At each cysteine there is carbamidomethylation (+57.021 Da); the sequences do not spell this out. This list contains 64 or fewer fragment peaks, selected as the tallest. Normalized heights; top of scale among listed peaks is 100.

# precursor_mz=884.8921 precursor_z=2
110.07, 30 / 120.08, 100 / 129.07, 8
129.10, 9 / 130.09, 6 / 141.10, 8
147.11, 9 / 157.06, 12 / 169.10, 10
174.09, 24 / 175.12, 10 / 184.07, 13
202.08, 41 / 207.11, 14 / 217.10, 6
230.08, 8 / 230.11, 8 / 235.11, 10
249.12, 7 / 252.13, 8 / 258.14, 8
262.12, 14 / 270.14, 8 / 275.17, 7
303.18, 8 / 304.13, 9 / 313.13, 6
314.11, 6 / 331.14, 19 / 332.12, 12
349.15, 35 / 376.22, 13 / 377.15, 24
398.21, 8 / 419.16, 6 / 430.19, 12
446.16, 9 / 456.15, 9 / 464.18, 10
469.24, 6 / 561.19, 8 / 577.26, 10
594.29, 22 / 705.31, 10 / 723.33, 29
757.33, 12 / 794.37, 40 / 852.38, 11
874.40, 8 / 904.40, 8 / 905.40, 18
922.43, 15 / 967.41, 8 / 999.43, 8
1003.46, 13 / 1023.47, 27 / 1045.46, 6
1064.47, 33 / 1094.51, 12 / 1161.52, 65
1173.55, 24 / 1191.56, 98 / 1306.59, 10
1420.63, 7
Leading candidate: NSFNDPATQAEW[Dioxidation]TQK (90%)
Formula: C75H109N21O29 | Share of listed intensity explained: 74% | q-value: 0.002 | Order not fixed by the main ion series: N1-S2
Assignments: 120.08 imm. F | 129.10 y1-H2O | 130.09 y1-NH3 | 141.10 internal PA-CO | 147.11 y1 | 169.10 internal PA | 174.09 a2 | 184.07 b2-H2O | 202.08 b2 | 207.11 internal SF-CO | 217.10 internal SF-H2O | 230.08 internal ND | 230.11 internal TQ | 235.11 internal SF | 252.13 internal PAT-H2O | 258.14 y2-NH3 | 262.12 internal FN | 270.14 internal PAT | 275.17 y2 | 331.14 b3-H2O | 332.12 b3-NH3 | 349.15 b3 | 376.22 y3 | 377.15 internal FND | 398.21 internal PATQ | 419.16 internal AEW[Dioxidation] | 430.19 internal TQAE | 446.16 b4-NH3 | 464.18 internal SFND | 469.24 internal PATQA | 561.19 b5-NH3 | 577.26 y4-NH3 | 594.29 y4 | 705.31 y5-H2O | 723.33 y5 | 794.37 y6 | 905.40 y7-NH3 | 922.43 y7 | 1023.47 y8 | 1094.51 y9 | 1173.55 y10-H2O | 1191.56 y10 | 1306.59 y11 | 1420.63 y12

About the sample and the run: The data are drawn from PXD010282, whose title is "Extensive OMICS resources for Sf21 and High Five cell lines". Organisms in this study: Spodoptera frugiperda and Trichoplusia ni. Sample details: strain: Sf21; material: cells; extract: tryptic peptides, high pH reversed-phase prefractionated; method: MaxQuant Andromeda peak list, HCD FTMS. Digest: trypsin. Multiply charged fragments may be listed at their singly charged m/z, since the data were charge-deconvoluted.